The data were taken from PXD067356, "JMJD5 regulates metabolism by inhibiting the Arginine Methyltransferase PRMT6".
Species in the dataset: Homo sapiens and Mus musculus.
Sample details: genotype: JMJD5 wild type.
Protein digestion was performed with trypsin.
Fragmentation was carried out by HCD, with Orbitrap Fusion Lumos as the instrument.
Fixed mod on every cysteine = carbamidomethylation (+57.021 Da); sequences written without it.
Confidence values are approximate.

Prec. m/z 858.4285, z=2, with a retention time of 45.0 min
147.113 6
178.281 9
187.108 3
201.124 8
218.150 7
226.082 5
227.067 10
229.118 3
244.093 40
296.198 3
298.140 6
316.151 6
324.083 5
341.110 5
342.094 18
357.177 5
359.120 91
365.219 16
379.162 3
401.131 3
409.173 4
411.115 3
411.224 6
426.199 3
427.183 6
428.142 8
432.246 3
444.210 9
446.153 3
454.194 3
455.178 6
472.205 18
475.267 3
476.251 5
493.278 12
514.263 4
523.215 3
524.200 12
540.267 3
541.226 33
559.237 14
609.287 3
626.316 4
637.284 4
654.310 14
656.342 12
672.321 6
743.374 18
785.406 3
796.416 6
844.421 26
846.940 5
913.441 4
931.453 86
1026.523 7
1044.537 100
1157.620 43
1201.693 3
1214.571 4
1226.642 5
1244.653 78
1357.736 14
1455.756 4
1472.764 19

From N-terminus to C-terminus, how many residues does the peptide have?
Number of residues: 15.

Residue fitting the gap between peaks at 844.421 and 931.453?
Observed difference: 87.032. Matching residue: serine (S). Residue mass: 87.032.

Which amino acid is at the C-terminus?
The residue is lysine (K).

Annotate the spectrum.
y1 +K at 147.113; y2 +A at 218.150; y3 +F at 365.219; y4 +Q at 493.278; y5 +Y at 656.342; y6 +S at 743.374; y7 +T at 844.421; y8 +S at 931.453; y9 +L at 1044.537; y10 +I at 1157.620; y11 +S at 1244.653; y12 +L at 1357.736; y13 +D at 1472.764; b2 +DQ at 244.093; b3 +D at 359.120; b4 +L at 472.205; b5 +S at 559.237; b6 +I at 672.321; b7 +L at 785.406; y2-NH3 at 201.124; y4-H2O at 475.267; y4-NH3 at 476.251; y8-H2O at 913.441; y9-H2O at 1026.523; y9-NH3++ at 514.263; y11-H2O at 1226.642; b2-H2O at 226.082; b2-NH3 at 227.067; b3-H2O at 341.110; b3-NH3 at 342.094; b4-H2O at 454.194; b4-NH3 at 455.178; b5-H2O at 541.226; b6-H2O at 654.310; a4 at 444.210; int. DL at 229.118; int. DLS-H2O at 298.140; int. DLS at 316.151; int. QDL at 357.177; int. SYQ at 379.162

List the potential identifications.
DQDLSILSTSYQFAK, probability 99%

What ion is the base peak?
That's y9 at m/z 1044.537, in other words the last 9 residues (LSTSYQFAK), charge 1+.

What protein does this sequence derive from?
Zinc finger FYVE domain-containing protein 16 (ZFYVE16, Q7Z3T8, Homo sapiens), residues 1438 to 1452.